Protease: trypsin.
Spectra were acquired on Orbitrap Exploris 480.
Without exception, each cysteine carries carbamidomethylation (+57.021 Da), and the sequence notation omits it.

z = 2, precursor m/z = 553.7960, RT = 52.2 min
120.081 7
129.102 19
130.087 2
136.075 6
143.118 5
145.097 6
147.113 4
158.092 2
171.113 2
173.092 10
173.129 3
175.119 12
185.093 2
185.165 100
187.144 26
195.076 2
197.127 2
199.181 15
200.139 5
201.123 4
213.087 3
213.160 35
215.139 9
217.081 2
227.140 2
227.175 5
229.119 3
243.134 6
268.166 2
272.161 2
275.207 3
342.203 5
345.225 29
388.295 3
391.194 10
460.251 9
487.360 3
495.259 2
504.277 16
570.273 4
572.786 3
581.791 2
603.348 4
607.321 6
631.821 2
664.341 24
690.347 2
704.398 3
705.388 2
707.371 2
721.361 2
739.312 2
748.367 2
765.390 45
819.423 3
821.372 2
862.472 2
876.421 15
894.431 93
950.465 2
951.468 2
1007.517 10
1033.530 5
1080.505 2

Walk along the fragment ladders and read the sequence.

The neutral mass calculated from the precursor m/z 553.7960 and charge 2+ is 1105.577 Da.

The y-ion series, read from the C-terminus, with a start of 19.018 (water plus a proton):
y1 175.119: +156.101 = R
y3 345.225: +170.106 = a gap that may be A + V, or G + L/I (this step gives no order)
y4 460.251: +115.026 = D
y5 607.321: +147.070 = F
y6 664.341: +57.020 = G
y7 765.390: +101.049 = T
y8 894.431: +129.041 = E
y9 1007.517: +113.086 = L/I
MH+ exceeds the last y ion by 99.07, corresponding to V

b series, read from the N-terminus, beginning at a proton (1.007):
b2 213.160: +212.153 = a gap that may be L/I + V (this step gives no order)
b3 342.203: +129.043 = E

Combined: VLETGFD[170.106]R. These steps give only the mass of each gap. Mass does not tell L from I, so L stands for either.

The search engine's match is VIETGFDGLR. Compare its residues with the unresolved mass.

The gap of 170.106 is GL, calculated 170.106.
Peptide mass: 1105.577 Da (calculated).

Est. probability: 0.99
Annotation: 175.119 -> y1, 345.225 -> y3, 460.251 -> y4, 607.321 -> y5, 664.341 -> y6, 765.390 -> y7, 894.431 -> y8, 1007.517 -> y9, 213.160 -> b2, 342.203 -> b3, 158.092 -> y1-NH3, 748.367 -> y7-NH3, 876.421 -> y8-H2O, 495.259 -> y9-H2O++, 185.165 -> a2, 143.118 -> int(GL-CO), 171.113 -> int(GL), 243.134 -> int(IE), 120.081 -> Imm-F
Further peaks fit a co-eluting peptide: TIAKYEMDTVLSER/3 at m/z 552.61, with 215.139 -> b2, 391.194 -> y3, 504.277 -> y4, 603.348 -> y5, 704.398 -> y6, 819.423 -> y7, 950.465 -> y8